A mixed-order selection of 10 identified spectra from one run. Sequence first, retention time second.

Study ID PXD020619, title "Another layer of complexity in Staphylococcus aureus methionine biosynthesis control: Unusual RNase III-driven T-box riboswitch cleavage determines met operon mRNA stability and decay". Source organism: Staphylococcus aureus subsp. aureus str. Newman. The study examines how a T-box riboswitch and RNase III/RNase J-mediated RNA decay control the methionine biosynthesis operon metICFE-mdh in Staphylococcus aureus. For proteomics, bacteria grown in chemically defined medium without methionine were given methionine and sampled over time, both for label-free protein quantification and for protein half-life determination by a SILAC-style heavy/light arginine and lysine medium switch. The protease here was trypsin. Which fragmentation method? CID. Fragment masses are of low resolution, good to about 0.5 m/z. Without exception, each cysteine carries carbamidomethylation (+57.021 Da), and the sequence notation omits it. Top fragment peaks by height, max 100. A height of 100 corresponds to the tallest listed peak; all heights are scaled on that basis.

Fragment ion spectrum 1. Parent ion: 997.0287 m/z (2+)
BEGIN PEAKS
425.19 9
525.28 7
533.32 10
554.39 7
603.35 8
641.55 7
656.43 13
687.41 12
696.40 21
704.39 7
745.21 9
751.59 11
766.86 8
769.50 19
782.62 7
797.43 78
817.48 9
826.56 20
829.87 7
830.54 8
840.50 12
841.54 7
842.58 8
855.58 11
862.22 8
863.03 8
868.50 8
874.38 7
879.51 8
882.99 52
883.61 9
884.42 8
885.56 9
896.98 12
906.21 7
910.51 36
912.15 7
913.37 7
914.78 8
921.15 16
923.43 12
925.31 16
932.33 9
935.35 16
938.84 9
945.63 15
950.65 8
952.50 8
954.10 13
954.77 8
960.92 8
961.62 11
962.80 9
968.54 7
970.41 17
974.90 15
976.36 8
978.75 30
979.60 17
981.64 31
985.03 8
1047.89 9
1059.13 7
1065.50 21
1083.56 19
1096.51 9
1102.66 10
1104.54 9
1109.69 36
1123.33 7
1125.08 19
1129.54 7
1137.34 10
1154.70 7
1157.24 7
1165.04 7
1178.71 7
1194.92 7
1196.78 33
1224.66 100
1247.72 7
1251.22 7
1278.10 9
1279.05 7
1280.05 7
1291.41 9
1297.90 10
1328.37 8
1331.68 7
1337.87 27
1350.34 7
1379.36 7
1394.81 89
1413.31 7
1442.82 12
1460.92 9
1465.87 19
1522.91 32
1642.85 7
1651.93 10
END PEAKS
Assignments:
533.32: y5
696.40: y6 +Y
797.43: y7 +T
910.51: y8 +I
981.64: y9 +A
1109.69: y10 +Q
1224.66: y11 +D
1337.87: y12 +L
1394.81: y13 +G
1465.87: y14 +A
1522.91: y15 +G
1651.93: y16 +E
826.56: y16++
882.99: y17++ +L
656.43: b7
769.50: b8 +L
1083.56: b11 +DQA
1196.78: b12 +I
1460.92: b14 +TY
1065.50: b11-H2O
1178.71: b12-H2O
1442.82: b14-H2O
1642.85: b16-H2O
Proposed peptides:
- EVLEGAGLDQAITYSLVSK [99%]
RT: 122.4 min

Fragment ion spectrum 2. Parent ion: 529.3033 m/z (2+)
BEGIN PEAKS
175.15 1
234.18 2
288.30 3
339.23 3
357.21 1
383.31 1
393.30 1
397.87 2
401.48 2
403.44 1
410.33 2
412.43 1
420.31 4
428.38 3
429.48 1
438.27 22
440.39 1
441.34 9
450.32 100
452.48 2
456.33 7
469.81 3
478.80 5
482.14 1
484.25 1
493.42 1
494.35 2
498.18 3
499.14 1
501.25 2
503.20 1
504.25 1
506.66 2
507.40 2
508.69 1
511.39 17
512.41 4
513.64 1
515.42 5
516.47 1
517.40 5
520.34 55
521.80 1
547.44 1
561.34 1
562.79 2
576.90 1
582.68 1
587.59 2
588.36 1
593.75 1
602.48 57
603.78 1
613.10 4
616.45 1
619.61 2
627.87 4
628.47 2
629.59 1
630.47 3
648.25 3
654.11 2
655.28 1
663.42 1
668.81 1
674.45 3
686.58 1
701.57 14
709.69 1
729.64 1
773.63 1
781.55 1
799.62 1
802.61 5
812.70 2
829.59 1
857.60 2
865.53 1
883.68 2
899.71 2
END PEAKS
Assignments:
288.30: y2 +LR
401.48: y3 +L
515.42: y4 +N
602.48: y5 +S
701.57: y6 +V
802.61: y7 +T
899.71: y8 +P
450.32: y8++
478.80: y9++ +G
456.33: b5
441.34: y8-H2O++
339.23: b4-H2O
438.27: b5-H2O
428.38: a5
520.34: precursor-H2O++
516.47: y4 isotope
Proposed peptides:
- TGPTVSNLLR [99%]
RT: 66.5 min

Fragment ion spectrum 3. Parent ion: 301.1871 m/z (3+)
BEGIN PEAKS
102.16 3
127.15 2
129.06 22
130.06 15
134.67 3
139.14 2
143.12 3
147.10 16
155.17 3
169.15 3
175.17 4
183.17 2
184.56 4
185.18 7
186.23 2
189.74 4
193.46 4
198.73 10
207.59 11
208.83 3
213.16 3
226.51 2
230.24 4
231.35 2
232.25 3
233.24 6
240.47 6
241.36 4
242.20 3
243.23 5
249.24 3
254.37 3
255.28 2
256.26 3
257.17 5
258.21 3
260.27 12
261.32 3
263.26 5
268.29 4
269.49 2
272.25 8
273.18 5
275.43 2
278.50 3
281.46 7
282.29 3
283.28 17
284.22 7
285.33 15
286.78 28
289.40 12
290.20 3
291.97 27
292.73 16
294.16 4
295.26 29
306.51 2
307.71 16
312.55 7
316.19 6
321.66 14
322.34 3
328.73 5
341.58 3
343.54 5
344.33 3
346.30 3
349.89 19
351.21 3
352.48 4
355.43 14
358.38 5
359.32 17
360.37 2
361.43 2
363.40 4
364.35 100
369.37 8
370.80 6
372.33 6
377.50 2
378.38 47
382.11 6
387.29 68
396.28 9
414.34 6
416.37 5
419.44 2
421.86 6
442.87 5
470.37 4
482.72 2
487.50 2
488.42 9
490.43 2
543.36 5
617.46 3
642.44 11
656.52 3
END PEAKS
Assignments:
147.10: y1 +K
260.27: y2 +I
359.32: y3 +V
488.42: y4 +E
617.46: y5 +E
285.33: b2 +RK
414.34: b3 +E
543.36: b4 +E
642.44: b5 +V
321.66: b5++
378.38: b6++ +I
364.35: y6-H2O++
396.28: b3-H2O
369.37: b6-H2O++
295.26: precursor-H2O+++
360.37: y3 isotope
Proposed peptides:
- RKEEVIK [99%]
RT: 13.9 min

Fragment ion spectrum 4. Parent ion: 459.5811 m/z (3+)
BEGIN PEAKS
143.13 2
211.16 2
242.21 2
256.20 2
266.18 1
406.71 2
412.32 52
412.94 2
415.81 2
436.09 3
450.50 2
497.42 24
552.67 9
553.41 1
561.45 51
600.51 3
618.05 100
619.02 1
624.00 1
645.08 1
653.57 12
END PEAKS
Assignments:
415.81: y7++
497.42: y8++ +Y
561.45: y9++ +Q
618.05: y10++ +I
412.32: y10+++
653.57: y11++ +A
436.09: y11+++
256.20: b3 +AAI
600.51: b6-H2O
552.67: y9-H2O++ or y9-NH3++
Proposed peptides:
- AAIQYAIDNNRK [99%]
RT: 43.7 min

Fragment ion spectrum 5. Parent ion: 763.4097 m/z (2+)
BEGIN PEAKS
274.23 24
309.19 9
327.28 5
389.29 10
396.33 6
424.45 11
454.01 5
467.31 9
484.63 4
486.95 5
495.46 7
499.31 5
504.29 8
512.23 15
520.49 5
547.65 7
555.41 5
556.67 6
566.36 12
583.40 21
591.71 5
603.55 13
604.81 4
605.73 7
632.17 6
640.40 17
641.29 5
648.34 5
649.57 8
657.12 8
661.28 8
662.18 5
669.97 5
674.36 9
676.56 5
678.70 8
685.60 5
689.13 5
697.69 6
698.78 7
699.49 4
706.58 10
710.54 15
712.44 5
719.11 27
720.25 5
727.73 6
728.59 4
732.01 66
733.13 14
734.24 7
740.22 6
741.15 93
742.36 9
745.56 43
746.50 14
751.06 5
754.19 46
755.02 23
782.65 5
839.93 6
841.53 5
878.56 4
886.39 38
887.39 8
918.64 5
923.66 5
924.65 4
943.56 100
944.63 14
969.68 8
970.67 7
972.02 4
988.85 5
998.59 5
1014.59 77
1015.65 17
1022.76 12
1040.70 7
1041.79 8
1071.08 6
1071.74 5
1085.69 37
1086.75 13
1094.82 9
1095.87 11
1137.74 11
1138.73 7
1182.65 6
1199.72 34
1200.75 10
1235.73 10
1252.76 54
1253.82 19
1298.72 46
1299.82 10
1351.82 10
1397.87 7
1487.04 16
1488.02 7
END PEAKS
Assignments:
274.23: y2 +VR
389.29: y3 +D
504.29: y4 +D
603.55: y5 +V
886.39: y7 +PW
943.56: y8 +G
1014.59: y9 +A
1085.69: y10 +A
1199.72: y11 +N
1298.72: y12 +V
1397.87: y13 +V
699.49: y13++
327.28: b3 +KVV
583.40: b6 +NAA
640.40: b7 +G
923.66: b9 +PW
1022.76: b10 +V
1137.74: b11 +D
1252.76: b12 +D
1351.82: b13 +V
1182.65: y11-NH3
309.19: b3-H2O
424.45: b4-NH3
495.46: b5-NH3
566.36: b6-NH3
1235.73: b12-NH3
555.41: a6
754.19: precursor-H2O++
641.29: b7 isotope
887.39: y7 isotope
944.63: y8 isotope
1015.65: y9 isotope
1086.75: y10 isotope
1138.73: b11 isotope
1200.75: y11 isotope
1253.82: b12 isotope
1299.82: y12 isotope
Proposed peptides:
- KVVNAAGPWVDDVR [99%]
RT: 65.3 min

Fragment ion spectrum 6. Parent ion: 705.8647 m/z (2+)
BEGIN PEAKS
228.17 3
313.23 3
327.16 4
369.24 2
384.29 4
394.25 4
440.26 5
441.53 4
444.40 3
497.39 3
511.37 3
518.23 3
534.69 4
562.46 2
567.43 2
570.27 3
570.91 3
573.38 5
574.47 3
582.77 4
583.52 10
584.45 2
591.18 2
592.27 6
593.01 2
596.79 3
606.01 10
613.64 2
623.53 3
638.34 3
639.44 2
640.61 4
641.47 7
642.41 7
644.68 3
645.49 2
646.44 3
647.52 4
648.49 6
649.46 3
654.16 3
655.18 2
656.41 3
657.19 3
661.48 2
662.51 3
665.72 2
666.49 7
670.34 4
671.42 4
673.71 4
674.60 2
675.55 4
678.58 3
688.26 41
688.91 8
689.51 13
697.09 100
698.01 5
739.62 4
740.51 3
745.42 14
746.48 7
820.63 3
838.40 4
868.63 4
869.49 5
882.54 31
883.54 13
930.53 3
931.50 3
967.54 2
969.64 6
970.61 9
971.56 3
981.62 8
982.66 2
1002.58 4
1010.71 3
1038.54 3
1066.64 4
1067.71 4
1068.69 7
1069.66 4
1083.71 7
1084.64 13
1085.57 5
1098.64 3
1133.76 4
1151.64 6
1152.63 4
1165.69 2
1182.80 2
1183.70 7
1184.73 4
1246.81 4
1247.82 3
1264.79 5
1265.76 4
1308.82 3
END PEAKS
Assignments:
444.40: y4
573.38: y5 +E
688.26: y6 +D
745.42: y7 +G
882.54: y8 +H
981.62: y9 +V
1068.69: y10 +S
606.01: y12++ +AA
666.49: b7
838.40: b9 +GD
967.54: b10 +E
1038.54: b11 +A
1151.64: b12 +L
511.37: b6-H2O
697.09: precursor-H2O++
746.48: y7 isotope
883.54: y8 isotope
982.66: y9 isotope
1069.66: y10 isotope
1152.63: b12 isotope
Proposed peptides:
- EAAASVHGDEALIK [99%]
RT: 48.4 min

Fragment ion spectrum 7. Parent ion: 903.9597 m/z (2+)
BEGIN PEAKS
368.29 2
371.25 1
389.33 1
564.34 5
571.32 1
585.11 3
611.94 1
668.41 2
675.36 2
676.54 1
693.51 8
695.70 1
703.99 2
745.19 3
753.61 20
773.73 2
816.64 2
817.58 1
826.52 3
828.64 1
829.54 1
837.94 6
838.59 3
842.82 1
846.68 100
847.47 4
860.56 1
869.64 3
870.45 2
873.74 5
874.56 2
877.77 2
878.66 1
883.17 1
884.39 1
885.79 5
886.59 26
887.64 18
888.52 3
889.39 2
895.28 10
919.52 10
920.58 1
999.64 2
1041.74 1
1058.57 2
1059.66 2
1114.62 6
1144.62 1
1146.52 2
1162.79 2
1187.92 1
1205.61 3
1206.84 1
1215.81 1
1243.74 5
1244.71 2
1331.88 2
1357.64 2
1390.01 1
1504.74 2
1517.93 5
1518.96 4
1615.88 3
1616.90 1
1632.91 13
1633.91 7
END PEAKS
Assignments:
564.34: y4
693.51: y5 +E
919.52: y7 +PE
753.61: y12++
846.68: y14++ +GE
888.52: b8
1114.62: b10 +PE
1243.74: b11 +E
1504.74: b13 +NF
1632.91: b14 +K
1058.57: y8-NH3
1205.61: y9-NH3
1615.88: b14-NH3
895.28: precursor-H2O++
889.39: b8 isotope
920.58: y7 isotope
1059.66: y8-NH3 isotope
1244.71: b11 isotope
1633.91: b14 isotope
Proposed peptides:
- DGEVALFRPEENFKR [99%]
RT: 80.6 min

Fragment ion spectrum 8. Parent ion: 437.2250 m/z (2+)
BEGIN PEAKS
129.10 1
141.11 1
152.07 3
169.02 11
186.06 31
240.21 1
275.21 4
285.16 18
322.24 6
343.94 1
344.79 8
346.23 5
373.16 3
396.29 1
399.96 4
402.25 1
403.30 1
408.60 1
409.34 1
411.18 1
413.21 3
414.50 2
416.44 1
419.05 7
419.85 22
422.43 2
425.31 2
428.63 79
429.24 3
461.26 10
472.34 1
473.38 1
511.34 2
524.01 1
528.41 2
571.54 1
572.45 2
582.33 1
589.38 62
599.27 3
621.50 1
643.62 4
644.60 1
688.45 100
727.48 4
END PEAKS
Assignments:
275.21: y3 +GAK
346.23: y4 +A
461.26: y5 +D
589.38: y6 +Q
688.45: y7 +V
344.79: y7++
186.06: b2 +GQ
285.16: b3 +V
413.21: b4 +Q
528.41: b5 +D
599.27: b6 +A
727.48: b8 +GA
169.02: b2-NH3
428.63: precursor-H2O++
Proposed peptides:
- GQVQDAGAK [99%]
RT: 15.4 min

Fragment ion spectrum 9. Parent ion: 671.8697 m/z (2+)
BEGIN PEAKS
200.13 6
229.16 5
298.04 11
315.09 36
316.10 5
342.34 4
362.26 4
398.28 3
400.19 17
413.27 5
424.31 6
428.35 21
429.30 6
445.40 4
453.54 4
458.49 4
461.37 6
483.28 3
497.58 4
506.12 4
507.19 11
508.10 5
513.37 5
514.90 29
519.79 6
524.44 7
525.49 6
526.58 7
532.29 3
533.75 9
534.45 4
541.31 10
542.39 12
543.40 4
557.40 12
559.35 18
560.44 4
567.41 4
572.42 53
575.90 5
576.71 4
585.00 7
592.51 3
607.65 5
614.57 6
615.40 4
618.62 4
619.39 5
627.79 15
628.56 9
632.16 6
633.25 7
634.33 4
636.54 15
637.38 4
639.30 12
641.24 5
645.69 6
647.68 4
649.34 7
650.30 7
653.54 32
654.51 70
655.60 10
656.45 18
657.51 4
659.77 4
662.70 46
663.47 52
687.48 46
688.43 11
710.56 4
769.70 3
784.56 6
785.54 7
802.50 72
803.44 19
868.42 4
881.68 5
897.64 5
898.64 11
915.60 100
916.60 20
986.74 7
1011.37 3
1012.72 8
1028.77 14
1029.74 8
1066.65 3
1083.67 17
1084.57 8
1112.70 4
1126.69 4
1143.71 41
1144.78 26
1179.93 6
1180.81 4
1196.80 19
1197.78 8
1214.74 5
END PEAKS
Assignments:
445.40: y4
559.35: y5 +N
687.48: y6 +K
802.50: y7 +D
915.60: y8 +I
1028.77: y9 +I
514.90: y9++
1143.71: y10 +D
572.42: y10++
636.54: y11++ +Q
200.13: b2 +AQ
315.09: b3 +D
428.35: b4 +I
541.31: b5 +I
656.45: b6 +D
1012.72: b9 +KNN
1083.67: b10 +A
1196.80: b11 +L
785.54: y7-NH3
897.64: y8-H2O
1126.69: y10-NH3
298.04: b3-NH3
524.44: b5-NH3
639.30: b6-NH3
1066.65: b10-NH3
400.19: a4
513.37: a5
542.39: y5-NH3 or b10++
898.64: b8 or y8-NH3
662.70: precursor-H2O++
429.30: b4 isotope
560.44: y5 isotope
657.51: b6 isotope
688.43: y6 isotope
803.44: y7 isotope
916.60: y8 isotope
1029.74: y9 isotope
1084.57: b10 isotope
1144.78: y10 isotope
1197.78: b11 isotope
Proposed peptides:
- AQDIIDKNNALK [99%]
RT: 45.9 min

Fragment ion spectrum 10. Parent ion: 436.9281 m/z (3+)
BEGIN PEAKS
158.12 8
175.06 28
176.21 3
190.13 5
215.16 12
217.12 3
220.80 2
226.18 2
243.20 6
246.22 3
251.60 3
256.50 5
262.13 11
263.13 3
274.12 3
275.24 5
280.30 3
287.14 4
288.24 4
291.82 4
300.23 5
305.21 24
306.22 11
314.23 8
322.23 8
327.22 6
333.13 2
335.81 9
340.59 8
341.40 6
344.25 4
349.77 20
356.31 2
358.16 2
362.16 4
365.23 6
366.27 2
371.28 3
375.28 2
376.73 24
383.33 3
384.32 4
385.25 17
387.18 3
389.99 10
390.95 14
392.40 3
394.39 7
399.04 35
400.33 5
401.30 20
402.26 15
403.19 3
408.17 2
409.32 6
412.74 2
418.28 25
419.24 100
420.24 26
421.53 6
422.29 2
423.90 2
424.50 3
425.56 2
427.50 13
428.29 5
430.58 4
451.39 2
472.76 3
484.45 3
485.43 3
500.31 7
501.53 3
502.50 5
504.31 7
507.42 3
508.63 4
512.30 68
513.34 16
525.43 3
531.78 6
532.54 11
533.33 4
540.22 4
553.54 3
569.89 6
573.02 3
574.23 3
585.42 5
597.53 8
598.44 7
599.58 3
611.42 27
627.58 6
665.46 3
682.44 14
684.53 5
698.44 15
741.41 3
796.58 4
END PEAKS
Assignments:
365.23: y3 +FAK
512.30: y4 +F
611.42: y5 +V
682.44: y6 +A
287.14: b3 +TKG
400.33: b4 +L
314.23: b6++ +IN
698.44: b7 +A
349.77: b7++
305.21: b6-H2O++
399.04: y7++ or b8++
Proposed peptides:
- TKGLINAVFFAK [99%]
RT: 88.2 min